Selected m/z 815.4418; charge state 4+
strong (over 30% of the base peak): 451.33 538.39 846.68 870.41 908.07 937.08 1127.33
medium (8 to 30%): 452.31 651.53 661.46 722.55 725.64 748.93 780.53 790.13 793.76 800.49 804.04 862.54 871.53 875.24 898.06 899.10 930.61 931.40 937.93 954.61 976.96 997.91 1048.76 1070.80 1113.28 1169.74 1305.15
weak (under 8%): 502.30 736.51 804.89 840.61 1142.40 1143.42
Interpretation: [+304.2071]-LTESINRDSEEPFSSVEIQAALSK[+304.2071] (99%)
PTMs: a TMTpro tag on the N-terminus and a TMTpro tag on K24
Elemental formula: C129[13C]14H234N32[15N]4O49
Theoretical neutral mass: 3257.7276 Da
Precursor error: +3.2 ppm
Intensity explained: 28%
Precursor neutral mass: 3257.738 Da
Stretches of unproven order: L1-E10, P12-V16, Q19-A20
Peak annotations: 451.33 [y1] | 452.31 [y1 13C] | 502.30 [b2-NH3] | 538.39 [y2] | 651.53 [y3] | 722.55 [y4] | 725.64 [b10^2] | 790.13 [b11^2] | 1048.76 [b16^2] | 1113.28 [b17^2] | 1169.74 [b18^2] | 1305.15 [b21^2]

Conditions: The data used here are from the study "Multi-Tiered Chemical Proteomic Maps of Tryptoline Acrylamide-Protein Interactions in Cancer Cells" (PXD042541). Source species: Homo sapiens. Conditions of this sample: strain: Ramos; material: cells. Enzyme used for proteolysis: trypsin. Frag. method: CID. Expect fragment mass errors of up to 0.5 m/z.